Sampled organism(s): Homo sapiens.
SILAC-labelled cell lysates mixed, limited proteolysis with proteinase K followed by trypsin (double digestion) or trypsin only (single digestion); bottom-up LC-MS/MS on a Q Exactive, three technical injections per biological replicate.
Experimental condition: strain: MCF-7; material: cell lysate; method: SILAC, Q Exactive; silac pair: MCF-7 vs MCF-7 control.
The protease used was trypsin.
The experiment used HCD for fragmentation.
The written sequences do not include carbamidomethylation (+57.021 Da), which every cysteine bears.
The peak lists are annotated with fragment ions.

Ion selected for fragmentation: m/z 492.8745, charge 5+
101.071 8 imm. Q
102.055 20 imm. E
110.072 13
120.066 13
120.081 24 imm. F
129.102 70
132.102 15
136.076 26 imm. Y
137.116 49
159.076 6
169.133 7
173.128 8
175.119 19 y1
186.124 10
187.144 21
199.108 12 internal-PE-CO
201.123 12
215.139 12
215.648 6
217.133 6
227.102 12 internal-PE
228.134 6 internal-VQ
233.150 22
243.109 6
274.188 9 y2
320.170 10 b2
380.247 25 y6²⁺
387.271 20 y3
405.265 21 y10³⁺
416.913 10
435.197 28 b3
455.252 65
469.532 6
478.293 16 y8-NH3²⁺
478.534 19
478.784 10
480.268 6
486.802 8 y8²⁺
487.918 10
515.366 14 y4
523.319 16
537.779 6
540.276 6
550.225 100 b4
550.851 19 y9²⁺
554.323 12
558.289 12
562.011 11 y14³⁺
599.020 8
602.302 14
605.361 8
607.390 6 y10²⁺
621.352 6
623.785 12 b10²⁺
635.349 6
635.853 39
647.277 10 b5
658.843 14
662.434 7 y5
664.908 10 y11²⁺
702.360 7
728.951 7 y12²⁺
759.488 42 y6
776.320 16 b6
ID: RYDDPEVQKDIKNVPFKIVR selected as M+1 (prob. 90%)
Modified residues: none
Molecular formula: C111H179N31O32
Theoretical neutral mass: 2458.3332 Da
Organism: Homo sapiens
Neutral mass: 2459.336 Da (M+1 peak)
Residues whose order the peaks leave open: R1-Y2, V7-Q8, N13-V14